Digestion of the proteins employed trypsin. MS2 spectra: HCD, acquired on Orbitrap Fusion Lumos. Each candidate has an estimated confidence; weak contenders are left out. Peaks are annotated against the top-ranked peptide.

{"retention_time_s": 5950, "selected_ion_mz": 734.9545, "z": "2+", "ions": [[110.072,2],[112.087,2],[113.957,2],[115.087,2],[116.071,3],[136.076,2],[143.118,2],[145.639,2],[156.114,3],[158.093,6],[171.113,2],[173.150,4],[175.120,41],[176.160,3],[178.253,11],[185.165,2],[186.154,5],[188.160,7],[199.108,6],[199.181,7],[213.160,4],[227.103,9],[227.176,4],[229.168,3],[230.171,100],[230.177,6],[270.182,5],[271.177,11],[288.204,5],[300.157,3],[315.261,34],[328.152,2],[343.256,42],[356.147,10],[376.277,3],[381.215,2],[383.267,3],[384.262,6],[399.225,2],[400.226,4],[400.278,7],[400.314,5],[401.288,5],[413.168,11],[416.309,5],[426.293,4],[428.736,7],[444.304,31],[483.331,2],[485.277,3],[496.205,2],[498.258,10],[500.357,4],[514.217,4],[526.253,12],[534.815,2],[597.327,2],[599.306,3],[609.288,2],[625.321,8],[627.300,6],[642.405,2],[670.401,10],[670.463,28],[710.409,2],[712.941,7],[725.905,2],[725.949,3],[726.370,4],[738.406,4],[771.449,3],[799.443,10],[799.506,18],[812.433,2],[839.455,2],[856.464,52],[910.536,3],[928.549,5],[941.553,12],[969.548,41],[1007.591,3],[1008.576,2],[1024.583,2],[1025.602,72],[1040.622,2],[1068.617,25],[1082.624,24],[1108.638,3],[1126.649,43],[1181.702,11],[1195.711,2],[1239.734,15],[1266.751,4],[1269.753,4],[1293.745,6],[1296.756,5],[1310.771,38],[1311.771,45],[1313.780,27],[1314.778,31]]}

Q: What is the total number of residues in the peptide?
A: Length: 11 residues.

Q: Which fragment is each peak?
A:
  175.120 y1+ +R
  288.204 y2+ +I
  401.288 y3+ +L
  500.357 y4+ +V
  670.463 y6+ +GI
  799.506 y7+ +E
  928.549 y8+ +E
  1025.602 y9+ +P
  1126.649 y10+ +T
  343.256 b1+ +[TMT6plex]-I
  444.304 b2+ +T
  670.401 b4+ +PE
  799.443 b5+ +E
  856.464 b6+ +G
  969.548 b7+ +I
  1068.617 b8+ +V
  1181.702 b9+ +L
  158.093 y1-NH3+
  271.177 y2-NH3+
  384.262 y3-NH3+
  483.331 y4-NH3+
  910.536 y8-H2O+
  1007.591 y9-H2O+
  1008.576 y9-NH3+
  1108.638 y10-H2O+
  426.293 b2-H2O+
  315.261 a1+
  416.309 a2+
  642.405 a4+
  771.449 a5+
  941.553 a7+
  1040.622 a8+
  725.949 p-H2O++
  143.118 int(GI-CO)
  171.113 int(GI)
  185.165 int(IV-CO)
  199.108 int(TP)
  199.181 int(LI-CO)
  213.160 int(IV)
  227.103 int(PE)
  227.176 int(LI)
  270.182 int(GIV)
  300.157 int(EGI)
  328.152 int(TPE)
  356.147 int(PEE)
  383.267 int(GIVL)
  399.225 int(EGIV)
  413.168 int(PEEG)
  526.253 int(PEEGI)
  625.321 int(PEEGIV)
  112.087 immonium R-NH3
  230.171 whole tag

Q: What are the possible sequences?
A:
  [TMT6plex]-ITPEEGIVLIR, probability 99%